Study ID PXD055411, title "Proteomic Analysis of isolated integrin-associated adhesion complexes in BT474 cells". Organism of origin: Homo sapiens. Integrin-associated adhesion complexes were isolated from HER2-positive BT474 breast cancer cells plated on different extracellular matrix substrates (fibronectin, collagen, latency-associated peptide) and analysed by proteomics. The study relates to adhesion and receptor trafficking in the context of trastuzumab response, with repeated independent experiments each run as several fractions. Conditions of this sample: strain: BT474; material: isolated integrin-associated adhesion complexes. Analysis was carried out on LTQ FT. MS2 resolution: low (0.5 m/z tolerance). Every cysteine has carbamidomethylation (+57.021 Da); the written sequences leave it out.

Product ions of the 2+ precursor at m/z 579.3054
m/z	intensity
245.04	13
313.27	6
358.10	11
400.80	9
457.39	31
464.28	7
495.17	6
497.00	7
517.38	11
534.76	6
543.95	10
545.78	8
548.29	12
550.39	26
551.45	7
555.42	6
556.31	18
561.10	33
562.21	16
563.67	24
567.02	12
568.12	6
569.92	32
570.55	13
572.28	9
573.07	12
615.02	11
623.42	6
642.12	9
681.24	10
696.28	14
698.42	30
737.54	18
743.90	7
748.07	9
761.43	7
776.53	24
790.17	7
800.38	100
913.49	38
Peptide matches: not identified
Measured neutral mass: 1156.596 Da